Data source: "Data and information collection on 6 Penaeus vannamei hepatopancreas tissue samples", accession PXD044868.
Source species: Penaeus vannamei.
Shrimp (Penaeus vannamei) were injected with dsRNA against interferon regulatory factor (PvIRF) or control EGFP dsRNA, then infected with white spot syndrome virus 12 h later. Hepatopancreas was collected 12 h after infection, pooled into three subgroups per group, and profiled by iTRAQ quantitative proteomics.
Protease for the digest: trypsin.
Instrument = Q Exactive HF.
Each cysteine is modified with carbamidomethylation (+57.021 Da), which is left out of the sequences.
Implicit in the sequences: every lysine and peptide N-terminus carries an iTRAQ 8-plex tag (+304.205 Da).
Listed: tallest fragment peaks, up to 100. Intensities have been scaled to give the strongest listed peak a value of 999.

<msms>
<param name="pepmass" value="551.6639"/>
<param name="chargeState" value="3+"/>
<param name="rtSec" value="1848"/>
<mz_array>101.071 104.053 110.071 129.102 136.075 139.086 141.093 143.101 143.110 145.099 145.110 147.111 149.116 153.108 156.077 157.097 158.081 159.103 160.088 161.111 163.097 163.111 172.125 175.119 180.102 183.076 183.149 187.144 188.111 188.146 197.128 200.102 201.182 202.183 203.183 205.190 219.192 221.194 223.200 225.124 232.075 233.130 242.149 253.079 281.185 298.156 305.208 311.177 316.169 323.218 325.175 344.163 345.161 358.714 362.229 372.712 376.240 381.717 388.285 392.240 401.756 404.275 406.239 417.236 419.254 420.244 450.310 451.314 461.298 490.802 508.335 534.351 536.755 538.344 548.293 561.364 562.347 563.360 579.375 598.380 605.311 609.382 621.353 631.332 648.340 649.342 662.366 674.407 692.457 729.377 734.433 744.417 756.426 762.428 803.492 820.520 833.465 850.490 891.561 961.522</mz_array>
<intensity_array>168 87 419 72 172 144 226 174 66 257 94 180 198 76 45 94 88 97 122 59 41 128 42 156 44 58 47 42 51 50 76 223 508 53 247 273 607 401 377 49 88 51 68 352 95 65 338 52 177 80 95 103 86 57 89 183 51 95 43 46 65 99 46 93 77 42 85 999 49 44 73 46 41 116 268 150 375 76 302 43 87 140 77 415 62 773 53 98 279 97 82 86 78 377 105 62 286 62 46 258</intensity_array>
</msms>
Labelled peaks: 451.314: y1 +K | 579.375: y2 +Q | 692.457: y3 +L | 820.520: y4 +Q | 891.561: y5 +A | 362.229: b1 +G | 419.254: b2 +G | 548.293: b3 +E | 649.342: b4 +T | 762.428: b5 +I | 833.465: b6 +A | 961.522: b7 +Q | 561.364: y2-H2O | 562.347: y2-NH3 | 803.492: y4-NH3 | 631.332: b4-H2O | 744.417: b5-H2O | 621.353: a4 | 734.433: a5 | 101.071: imm Q
Top candidate: GGETIAQLQK
Confidence: secure, 99%
Other contenders: none found
Modifications: only the fixed ones
Formula: C58[13C]14H125N19[15N]2O22
Backbone bonds with an ion: 9 of 9
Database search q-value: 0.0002
From protein: Putative RNA-binding protein Nova-1 isoform X2 (C7M84_008545, A0A423T997)
Protein's organism: Penaeus vannamei
Precursor neutral mass: 1651.970 Da